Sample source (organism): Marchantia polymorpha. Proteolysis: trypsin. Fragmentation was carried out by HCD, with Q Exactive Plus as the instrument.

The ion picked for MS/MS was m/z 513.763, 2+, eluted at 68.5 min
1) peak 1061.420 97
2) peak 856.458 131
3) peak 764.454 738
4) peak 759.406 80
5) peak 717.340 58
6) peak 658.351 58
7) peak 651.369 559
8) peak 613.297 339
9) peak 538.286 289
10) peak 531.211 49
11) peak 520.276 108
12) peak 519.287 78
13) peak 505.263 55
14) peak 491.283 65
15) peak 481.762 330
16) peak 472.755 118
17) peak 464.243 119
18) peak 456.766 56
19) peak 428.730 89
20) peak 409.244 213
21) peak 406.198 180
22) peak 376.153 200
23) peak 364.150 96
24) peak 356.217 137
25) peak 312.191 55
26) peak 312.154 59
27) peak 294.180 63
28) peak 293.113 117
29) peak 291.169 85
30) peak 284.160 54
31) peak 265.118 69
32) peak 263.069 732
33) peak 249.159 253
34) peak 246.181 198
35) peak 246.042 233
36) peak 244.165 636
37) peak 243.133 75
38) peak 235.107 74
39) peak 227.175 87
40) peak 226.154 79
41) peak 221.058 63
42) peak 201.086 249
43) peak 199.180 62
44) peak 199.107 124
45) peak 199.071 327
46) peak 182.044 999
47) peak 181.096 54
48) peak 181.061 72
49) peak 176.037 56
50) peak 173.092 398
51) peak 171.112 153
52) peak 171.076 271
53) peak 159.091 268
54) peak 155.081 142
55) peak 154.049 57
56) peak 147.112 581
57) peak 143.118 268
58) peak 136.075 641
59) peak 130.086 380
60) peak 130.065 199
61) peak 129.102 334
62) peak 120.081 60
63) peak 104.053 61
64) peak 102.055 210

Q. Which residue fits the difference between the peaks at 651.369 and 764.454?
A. The spacing of 113.085 matches leucine or isoleucine (L/I), whose residue mass is 113.084.

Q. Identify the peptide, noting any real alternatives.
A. DM[+15.9949]LLEYVK [0.99]

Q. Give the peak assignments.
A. 102.055 [imm(E)]; 104.053 [imm(M)]; 129.102 [y1-H2O]; 130.086 [y1-NH3]; 136.075 [imm(Y)]; 147.112 [y1]; 199.071 [b2-CH4SO]; 246.181 [y2]; 263.069 [b2]; 312.154 [b3-CH4SO]; 356.217 [int LLE]; 376.153 [b3]; 406.198 [int LEY]; 409.244 [y3]; 481.762 [precursor-CH4SO++]; 505.263 [int LEYV]; 520.276 [y4-H2O]; 538.286 [y4]; 651.369 [y5]; 717.340 [b6-CH4SO]; 764.454 [y6]

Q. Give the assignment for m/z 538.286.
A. The ion observed at m/z 538.286 is y4. It represents the last 4 residues (EYVK), charge 1+.

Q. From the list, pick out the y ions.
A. y1, y2, y3, y4, y5 and y6.